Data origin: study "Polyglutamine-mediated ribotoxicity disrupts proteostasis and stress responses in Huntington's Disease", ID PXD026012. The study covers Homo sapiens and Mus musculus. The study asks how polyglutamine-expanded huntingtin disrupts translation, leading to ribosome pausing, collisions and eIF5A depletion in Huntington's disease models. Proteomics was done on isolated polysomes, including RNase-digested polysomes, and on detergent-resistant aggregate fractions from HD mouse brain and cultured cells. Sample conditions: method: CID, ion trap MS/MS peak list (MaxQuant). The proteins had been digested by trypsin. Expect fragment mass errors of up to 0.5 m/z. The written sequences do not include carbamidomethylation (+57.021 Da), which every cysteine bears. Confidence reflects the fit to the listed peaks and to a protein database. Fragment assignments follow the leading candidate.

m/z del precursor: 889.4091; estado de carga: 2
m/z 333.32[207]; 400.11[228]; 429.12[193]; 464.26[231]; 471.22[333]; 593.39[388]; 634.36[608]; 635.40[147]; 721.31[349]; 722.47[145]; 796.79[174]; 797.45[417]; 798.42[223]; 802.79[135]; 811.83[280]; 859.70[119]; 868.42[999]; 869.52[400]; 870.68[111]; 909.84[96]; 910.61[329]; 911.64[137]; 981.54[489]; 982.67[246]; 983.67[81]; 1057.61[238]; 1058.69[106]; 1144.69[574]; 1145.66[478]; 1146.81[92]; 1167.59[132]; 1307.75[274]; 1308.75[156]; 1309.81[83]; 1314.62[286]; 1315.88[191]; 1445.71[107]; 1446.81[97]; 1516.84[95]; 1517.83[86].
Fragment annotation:
mz,ion
868.42,y7
634.36,b5
1144.69,y9
981.54,y8
1145.66,y9 iso1
797.45,b6
869.52,y7 iso1
593.39,y5
721.31,y6
471.22,b4
910.61,b7
1314.62,b10
811.83,y13^2+
1307.75,y10
982.67,y8 iso1
1057.61,b8
464.26,y4
400.11,b3
798.42,b6 iso1
333.32,y3
1308.75,y10 iso1
635.40,b5 iso1
722.47,y6 iso1
911.64,b7 iso1
1167.59,b9-H2O
1445.71,b11
1058.69,b8 iso1
1446.81,b11 iso1
1516.84,b12
1517.83,b12 iso1
Match: (carb)-LQDAYYIFQEMADK (fairly high)
Modified residues: carbamylation on the N-terminus; Calculated monoisotopic mass: 1776.8029 Da; Precursor error: +0.4 ppm; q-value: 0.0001; Protein: Coatomer subunit epsilon (COPE, O14579); Order taken from the database: Q2-D3, D13-K14